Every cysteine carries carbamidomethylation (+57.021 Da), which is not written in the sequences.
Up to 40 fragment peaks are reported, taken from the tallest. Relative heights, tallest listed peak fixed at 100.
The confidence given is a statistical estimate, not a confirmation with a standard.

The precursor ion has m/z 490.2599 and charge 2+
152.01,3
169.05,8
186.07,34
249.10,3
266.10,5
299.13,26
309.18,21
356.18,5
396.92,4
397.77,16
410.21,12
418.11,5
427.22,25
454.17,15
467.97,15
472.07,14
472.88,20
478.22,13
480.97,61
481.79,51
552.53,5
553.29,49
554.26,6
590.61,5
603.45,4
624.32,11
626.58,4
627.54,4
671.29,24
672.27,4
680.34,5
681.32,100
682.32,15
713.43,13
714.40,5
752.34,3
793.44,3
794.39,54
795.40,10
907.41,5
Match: GQIGAPM[+15.9949]PGK[+8.0142]
Estimated probability: 0.99
Other possibilities: n/a
Modifications: oxidation on M7 and a heavy SILAC label on K10 | Chemical formula: C35[13C]6H70N10[15N]2O13S | Precursor mass error: +0.5 ppm | Bonds covered: 5 of 9 | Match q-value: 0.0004 | Taxon: Homo sapiens
Marked peaks:
681.32 y7
480.97 precursor-H2O++
794.39 y8
553.29 y5
186.07 b2
299.13 b3
427.22 b5
671.29 b7
309.18 y3
397.77 y8++
682.32 y7 13C
410.21 b5-NH3
624.32 y6
795.40 y8 13C
169.05 b2-NH3
554.26 y5 13C
356.18 b4
672.27 b7 13C

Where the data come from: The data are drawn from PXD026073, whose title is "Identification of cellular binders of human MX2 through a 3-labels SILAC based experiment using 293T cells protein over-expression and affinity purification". Species: Homo sapiens. The sample: strain: 293T; material: cell lysate; extract: streptavidin affinity purification. The peptides result from digestion with trypsin. Source instrument: LTQ Orbitrap Velos. MS2 resolution: low (0.5 m/z tolerance).